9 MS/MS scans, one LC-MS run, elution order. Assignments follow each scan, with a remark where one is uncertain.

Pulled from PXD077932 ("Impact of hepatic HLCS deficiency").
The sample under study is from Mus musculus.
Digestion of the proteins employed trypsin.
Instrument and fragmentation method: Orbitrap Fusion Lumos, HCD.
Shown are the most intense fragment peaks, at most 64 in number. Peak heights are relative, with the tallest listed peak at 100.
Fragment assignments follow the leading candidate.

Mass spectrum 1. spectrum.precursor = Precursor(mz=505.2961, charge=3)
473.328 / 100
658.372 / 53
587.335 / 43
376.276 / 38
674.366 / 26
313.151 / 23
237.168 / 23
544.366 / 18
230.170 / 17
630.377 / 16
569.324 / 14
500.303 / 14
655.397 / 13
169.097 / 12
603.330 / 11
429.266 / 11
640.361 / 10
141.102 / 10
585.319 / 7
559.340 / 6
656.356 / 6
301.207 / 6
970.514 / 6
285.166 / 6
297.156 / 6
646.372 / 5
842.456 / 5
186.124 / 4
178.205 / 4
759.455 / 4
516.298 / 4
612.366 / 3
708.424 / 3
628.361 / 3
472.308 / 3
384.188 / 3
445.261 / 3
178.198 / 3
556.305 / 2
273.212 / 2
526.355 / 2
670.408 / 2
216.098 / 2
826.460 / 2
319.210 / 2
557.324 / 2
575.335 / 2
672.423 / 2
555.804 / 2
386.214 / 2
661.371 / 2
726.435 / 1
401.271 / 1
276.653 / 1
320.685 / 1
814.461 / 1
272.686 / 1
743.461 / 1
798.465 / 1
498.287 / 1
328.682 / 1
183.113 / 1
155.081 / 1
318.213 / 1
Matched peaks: {"AP-CO internal": 141.102, "AP internal": 169.097, "intact tag": 230.170, "y2++": 237.168, "y3++": 272.686, "a1": 273.212, "QAP internal": 297.156, "b1": 301.207, "P[+15.9949]AQ internal": 313.151, "y1": 376.276, "AP[+15.9949]AQ internal": 384.188, "a2": 401.271, "b2": 429.266, "a3": 472.308, "y2": 473.328, "b3": 500.303, "y3-H2O": 526.355, "y3": 544.366, "a4": 559.340, "b4-H2O": 569.324, "b4": 587.335, "a5": 630.377, "b5-H2O": 640.361, "y4-NH3": 655.397, "b5": 658.372, "y4": 672.423, "y5-NH3": 726.435, "y5": 743.461, "a7": 814.461, "b7": 842.456, "b8": 970.514}
Candidates, best first:
1. [+229.1629]-AQASAP[+15.9949]AQAPK[+229.1629], more likely than not
Neutral mass: 1512.866 Da

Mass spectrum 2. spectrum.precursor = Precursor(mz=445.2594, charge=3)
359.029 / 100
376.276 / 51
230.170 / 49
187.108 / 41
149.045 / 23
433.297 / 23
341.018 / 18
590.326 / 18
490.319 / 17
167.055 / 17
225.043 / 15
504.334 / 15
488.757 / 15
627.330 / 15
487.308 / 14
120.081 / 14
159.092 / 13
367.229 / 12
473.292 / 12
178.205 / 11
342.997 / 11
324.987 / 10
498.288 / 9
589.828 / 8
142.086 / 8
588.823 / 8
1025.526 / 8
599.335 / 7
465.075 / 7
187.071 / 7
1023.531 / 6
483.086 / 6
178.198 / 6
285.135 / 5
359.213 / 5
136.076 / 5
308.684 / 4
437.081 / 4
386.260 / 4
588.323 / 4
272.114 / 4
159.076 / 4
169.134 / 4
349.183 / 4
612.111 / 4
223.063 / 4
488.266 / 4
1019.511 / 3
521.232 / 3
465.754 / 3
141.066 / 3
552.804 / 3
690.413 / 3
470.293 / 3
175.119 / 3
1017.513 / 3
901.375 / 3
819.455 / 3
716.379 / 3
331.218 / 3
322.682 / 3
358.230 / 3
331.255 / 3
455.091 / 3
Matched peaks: nothing assigned
Candidates, best first: not identified
Neutral mass: 1332.756 Da

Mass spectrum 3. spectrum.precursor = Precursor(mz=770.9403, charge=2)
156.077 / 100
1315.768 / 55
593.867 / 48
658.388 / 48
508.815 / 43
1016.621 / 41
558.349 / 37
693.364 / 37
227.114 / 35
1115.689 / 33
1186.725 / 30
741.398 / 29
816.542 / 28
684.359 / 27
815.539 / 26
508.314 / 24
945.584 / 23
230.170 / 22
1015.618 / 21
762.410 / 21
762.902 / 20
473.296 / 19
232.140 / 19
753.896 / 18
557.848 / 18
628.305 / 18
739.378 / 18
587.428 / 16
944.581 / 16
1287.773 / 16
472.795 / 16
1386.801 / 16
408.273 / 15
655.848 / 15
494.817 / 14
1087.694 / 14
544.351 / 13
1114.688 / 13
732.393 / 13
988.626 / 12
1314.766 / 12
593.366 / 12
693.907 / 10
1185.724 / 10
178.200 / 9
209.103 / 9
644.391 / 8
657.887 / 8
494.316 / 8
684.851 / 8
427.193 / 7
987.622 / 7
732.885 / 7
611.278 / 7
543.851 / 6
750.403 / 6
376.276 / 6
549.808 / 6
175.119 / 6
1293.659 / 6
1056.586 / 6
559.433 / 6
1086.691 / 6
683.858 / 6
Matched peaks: {"y1": 156.077, "y2-H2O": 209.103, "y2": 227.114, "intact tag": 230.170, "y4": 427.193, "b5++": 508.314, "b6++": 557.848, "a1": 559.433, "b1": 587.428, "b7++": 593.366, "b8++": 657.887, "b3": 815.539, "b4": 944.581, "a5": 987.622, "b5": 1015.618, "a6": 1086.691, "b6": 1114.688, "b7": 1185.724, "b8": 1314.766}
Candidates, best first:
1. [+229.1629]-K[+229.1629]LDEAVAEAH, almost certain
Share of listed intensity explained: 30% | Neutral mass: 1539.866 Da | Peptide ends: one end was not made by the enzyme | Residues the ladder does not order: L2-D3

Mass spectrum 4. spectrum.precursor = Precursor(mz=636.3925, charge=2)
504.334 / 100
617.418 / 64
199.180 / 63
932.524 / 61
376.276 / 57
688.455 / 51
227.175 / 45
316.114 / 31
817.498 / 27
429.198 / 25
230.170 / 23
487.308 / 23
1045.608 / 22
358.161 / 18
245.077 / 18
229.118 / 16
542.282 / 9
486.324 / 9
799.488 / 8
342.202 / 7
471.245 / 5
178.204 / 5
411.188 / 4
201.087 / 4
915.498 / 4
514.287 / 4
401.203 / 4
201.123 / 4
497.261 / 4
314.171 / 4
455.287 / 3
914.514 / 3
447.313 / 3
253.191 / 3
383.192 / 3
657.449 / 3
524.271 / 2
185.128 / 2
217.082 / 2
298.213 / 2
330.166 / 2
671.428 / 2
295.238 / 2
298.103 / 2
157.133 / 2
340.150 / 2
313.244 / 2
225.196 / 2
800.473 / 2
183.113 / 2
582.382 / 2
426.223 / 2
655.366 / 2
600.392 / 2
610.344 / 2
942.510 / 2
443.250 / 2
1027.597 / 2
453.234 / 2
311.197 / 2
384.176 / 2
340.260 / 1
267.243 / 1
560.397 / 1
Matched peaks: {"AI-CO internal": 157.133, "AI internal": 185.128, "a2": 199.180, "EA internal": 201.087, "ID-CO internal": 201.123, "DE-CO internal": 217.082, "b2": 227.175, "ID internal": 229.118, "intact tag": 230.170, "DE internal": 245.077, "DEA-H2O internal": 298.103, "EAI internal": 314.171, "DEA internal": 316.114, "IDE-H2O internal": 340.150, "b3": 340.260, "LID internal": 342.202, "IDE internal": 358.161, "y1": 376.276, "IDEA internal": 429.198, "b4": 455.287, "LIDE internal": 471.245, "y2-H2O": 486.324, "y2-NH3": 487.308, "y2": 504.334, "y3-NH3": 600.392, "y3": 617.418, "b6": 655.366, "y4-NH3": 671.428, "y4": 688.455, "y5-H2O": 799.488, "y5-NH3": 800.473, "y5": 817.498, "y6-H2O": 914.514, "y6-NH3": 915.498, "y6": 932.524, "y7-H2O": 1027.597, "y7": 1045.608}
Candidates, best first:
1. LLIDEAIQK[+229.1629], almost certain
Share of listed intensity explained: 91% | Protein: Serine--tRNA ligase, cytoplasmic (Sars1, P26638) | Neutral mass: 1270.770 Da | Residues the ladder does not order: none

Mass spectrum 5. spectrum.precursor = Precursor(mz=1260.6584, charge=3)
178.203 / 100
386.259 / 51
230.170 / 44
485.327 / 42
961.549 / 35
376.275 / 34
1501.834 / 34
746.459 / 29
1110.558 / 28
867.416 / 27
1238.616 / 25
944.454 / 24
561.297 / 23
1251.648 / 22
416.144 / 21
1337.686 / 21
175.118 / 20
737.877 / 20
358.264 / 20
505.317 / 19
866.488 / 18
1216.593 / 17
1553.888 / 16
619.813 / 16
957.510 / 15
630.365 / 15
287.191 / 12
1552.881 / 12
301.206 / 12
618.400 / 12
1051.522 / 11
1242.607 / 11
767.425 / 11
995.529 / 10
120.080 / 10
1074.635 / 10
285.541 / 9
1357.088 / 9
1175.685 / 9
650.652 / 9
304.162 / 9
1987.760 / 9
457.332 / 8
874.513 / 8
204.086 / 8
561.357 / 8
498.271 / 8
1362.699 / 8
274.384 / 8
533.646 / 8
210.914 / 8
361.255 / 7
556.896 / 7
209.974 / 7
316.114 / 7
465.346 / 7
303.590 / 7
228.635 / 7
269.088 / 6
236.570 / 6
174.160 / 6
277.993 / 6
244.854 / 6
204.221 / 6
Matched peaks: {"intact tag": 230.170, "b1": 301.206, "EDA internal": 316.114, "y1-H2O": 358.264, "y1": 376.275, "b7++": 498.271, "y2": 505.317, "y3": 618.400, "b10++": 619.813, "b4": 630.365, "b12++": 737.877, "y5": 746.459, "b5": 767.425, "b6": 866.488, "b15++": 867.416, "y6": 874.513, "b17-H2O++": 944.454, "y7": 961.549, "b7": 995.529, "y8": 1074.635, "b8": 1110.558, "y9": 1175.685, "b10": 1238.616, "b11": 1337.686, "y12": 1501.834}
Candidates, best first:
1. [+229.1629]-AISEHVEDAGVHSGDATLM[+15.9949]LPTQTISQGAIEK[+229.1629], almost certain
Share of listed intensity explained: 47% | Protein: Carbamoyl-phosphate synthase [ammonia], mitochondrial (Cps1, Q8C196) | Neutral mass: 3778.953 Da | Peptide ends: one end was not made by the enzyme | Residues the ladder does not order: I2-E4, A9-G10, S13-D15, A16-L20, P21-Q23, G28-A29

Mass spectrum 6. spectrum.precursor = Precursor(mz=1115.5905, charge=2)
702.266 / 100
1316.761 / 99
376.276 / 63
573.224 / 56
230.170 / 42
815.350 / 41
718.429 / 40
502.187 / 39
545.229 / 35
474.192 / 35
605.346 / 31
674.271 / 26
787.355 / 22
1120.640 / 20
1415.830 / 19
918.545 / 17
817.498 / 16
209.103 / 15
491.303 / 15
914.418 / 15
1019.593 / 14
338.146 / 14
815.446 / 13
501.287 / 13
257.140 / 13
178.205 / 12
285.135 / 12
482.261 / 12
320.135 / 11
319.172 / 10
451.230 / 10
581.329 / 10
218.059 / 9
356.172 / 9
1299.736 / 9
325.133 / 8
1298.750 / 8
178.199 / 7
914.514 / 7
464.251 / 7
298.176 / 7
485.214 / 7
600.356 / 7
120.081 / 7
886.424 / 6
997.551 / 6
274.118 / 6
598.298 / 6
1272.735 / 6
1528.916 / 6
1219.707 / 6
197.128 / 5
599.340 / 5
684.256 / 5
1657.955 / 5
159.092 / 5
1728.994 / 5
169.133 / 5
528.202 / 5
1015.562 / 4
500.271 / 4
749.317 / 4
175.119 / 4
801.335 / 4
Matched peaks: {"imm F": 120.081, "VP-CO internal": 169.133, "VP internal": 197.128, "HA internal": 209.103, "b2": 218.059, "intact tag": 230.170, "FH-CO internal": 257.140, "FH internal": 285.135, "PVT internal": 298.176, "HAE-H2O internal": 320.135, "HAE internal": 338.146, "FHA internal": 356.172, "y1": 376.276, "HAEI internal": 451.230, "a4": 474.192, "FHAE internal": 485.214, "y2": 491.303, "PVTTT internal": 500.271, "b4": 502.187, "a5": 545.229, "b5": 573.224, "PVTTTV internal": 599.340, "y3": 605.346, "a6": 674.271, "b6-H2O": 684.256, "b6": 702.266, "y4": 718.429, "a7": 787.355, "b7": 815.350, "y5": 817.498, "a8": 886.424, "b8": 914.418, "y6": 918.545, "y7": 1019.593, "y8": 1120.640, "y9": 1219.707, "y10-H2O": 1298.750, "y10-NH3": 1299.736, "y10": 1316.761, "y11": 1415.830, "y12": 1528.916, "y13": 1657.955, "y14": 1728.994}
Candidates, best first:
1. GC[+57.0215]FHAEIVPVTTTVLNDK[+229.1629], almost certain
Share of listed intensity explained: 85% | Protein: 3-ketoacyl-CoA thiolase B, peroxisomal (Acaa1b, Q8VCH0) | Neutral mass: 2229.166 Da | Residues the ladder does not order: G1-C2, F3-H4

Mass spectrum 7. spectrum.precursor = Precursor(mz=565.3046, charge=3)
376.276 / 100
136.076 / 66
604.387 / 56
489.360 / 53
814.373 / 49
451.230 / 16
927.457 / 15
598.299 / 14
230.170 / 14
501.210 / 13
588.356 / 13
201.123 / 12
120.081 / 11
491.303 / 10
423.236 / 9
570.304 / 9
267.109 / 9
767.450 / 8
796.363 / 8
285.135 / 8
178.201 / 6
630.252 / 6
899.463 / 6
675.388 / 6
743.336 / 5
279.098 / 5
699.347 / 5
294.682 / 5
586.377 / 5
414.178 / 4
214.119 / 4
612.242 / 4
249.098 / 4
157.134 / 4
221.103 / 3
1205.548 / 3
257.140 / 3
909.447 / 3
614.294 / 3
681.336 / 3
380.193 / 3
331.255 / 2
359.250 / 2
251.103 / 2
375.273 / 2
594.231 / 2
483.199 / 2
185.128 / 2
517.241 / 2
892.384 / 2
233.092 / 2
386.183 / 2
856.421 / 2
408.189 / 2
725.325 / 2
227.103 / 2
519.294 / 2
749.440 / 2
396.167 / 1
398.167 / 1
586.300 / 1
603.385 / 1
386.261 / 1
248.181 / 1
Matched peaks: {"imm F": 120.081, "imm Y": 136.076, "a2": 157.134, "b2": 185.128, "intact tag": 230.170, "EH-H2O internal": 249.098, "YD-CO internal": 251.103, "HF-CO internal": 257.140, "EH internal": 267.109, "YD internal": 279.098, "HF internal": 285.135, "y1-NH3": 359.250, "y1": 376.276, "LEH internal": 380.193, "HFT internal": 386.183, "EHF-H2O internal": 396.167, "EHF internal": 414.178, "a4": 423.236, "b4": 451.230, "y2": 489.360, "HFTD internal": 501.210, "a5": 570.304, "y3-H2O": 586.377, "b5": 598.299, "y3": 604.387, "b6-H2O": 681.336, "b6": 699.347, "y4-H2O": 749.440, "y4": 767.450, "b7-H2O": 796.363, "b7": 814.373, "a8": 899.463, "b8-H2O": 909.447, "b8": 927.457, "b10": 1205.548}
Candidates, best first:
1. ALEHFTDLYDIK[+229.1629], almost certain
Share of listed intensity explained: 83% | Neutral mass: 1692.892 Da | Residues the ladder does not order: A1-L2, E3-H4

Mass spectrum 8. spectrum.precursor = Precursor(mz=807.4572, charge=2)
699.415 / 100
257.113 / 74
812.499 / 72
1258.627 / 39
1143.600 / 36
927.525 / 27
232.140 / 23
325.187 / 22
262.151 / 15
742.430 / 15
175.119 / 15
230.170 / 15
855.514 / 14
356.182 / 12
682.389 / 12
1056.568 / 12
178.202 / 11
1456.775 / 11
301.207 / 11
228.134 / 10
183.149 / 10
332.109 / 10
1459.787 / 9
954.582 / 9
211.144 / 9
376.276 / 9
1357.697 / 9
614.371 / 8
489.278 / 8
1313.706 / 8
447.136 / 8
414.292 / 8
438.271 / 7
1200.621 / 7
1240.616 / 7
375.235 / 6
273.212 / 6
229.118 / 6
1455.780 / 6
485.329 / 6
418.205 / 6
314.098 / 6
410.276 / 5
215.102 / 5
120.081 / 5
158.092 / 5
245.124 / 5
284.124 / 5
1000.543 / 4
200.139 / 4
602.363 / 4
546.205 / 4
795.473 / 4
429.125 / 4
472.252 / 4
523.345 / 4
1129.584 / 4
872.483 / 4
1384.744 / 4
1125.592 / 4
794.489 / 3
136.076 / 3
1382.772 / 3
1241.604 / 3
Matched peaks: {"y1-NH3": 158.092, "y1": 175.119, "intact tag": 230.170, "y2": 232.140, "a1": 273.212, "b1": 301.207, "b2": 414.292, "y4": 418.205, "b3": 485.329, "b4": 614.371, "b5": 742.430, "b6": 855.514, "y8": 872.483, "b7": 954.582, "y9": 1000.543, "y10": 1129.584, "y11": 1200.621, "y12": 1313.706, "b11": 1382.772}
Candidates, best first:
1. [+229.1629]-ALAEQLVLEAN[+0.9840]GR, highly likely
Share of listed intensity explained: 21% | Protein: 3 beta-hydroxysteroid dehydrogenase type 7 (Hsd3b7, Q9EQC1) | Neutral mass: 1612.900 Da | Residues the ladder does not order: L8-E9, A10-N11

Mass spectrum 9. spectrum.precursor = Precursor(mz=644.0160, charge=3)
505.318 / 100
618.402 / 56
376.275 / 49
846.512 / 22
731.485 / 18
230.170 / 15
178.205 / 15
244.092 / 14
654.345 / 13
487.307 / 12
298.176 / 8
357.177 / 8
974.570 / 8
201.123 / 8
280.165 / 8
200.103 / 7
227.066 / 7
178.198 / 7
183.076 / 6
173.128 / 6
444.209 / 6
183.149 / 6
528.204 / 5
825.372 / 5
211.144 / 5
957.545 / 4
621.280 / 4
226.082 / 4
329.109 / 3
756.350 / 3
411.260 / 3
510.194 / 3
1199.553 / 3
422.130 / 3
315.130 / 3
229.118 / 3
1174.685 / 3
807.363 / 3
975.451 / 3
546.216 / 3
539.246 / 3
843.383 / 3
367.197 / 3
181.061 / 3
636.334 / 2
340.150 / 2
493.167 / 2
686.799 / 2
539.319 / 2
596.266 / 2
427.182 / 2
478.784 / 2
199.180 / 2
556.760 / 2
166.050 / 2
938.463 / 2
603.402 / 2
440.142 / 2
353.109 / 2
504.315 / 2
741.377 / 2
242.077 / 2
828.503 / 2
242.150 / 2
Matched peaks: {"LS-CO internal": 173.128, "b2-NH3": 183.076, "PL-CO internal": 183.149, "b2": 200.103, "LS internal": 201.123, "PL internal": 211.144, "DL internal": 229.118, "intact tag": 230.170, "LQ internal": 242.150, "QD internal": 244.092, "SPL-H2O internal": 280.165, "SPL internal": 298.176, "b3": 315.130, "LQD internal": 357.177, "y1": 376.275, "PLSL internal": 411.260, "SLQD internal": 444.209, "y6-H2O++": 478.784, "y2-H2O": 487.307, "y2": 505.318, "b6-H2O": 528.204, "PLSLQ internal": 539.319, "b6": 546.216, "y3": 618.402, "PLSLQD internal": 654.345, "y4": 731.485, "b8": 756.350, "b9-H2O": 825.372, "y5-H2O": 828.503, "b9": 843.383, "y5": 846.512, "b10-H2O": 938.463, "y6-NH3": 957.545, "y6": 974.570, "y8": 1174.685, "b12": 1199.553}
Candidates, best first:
1. AQDGSSPLSLQDLIEK[+229.1629], almost certain
Share of listed intensity explained: 82% | Protein: Protein transport protein Sec31A (Sec31a, Q3UPL0) | Neutral mass: 1929.026 Da | Residues the ladder does not order: A1-Q2, G4-S6, P7-L8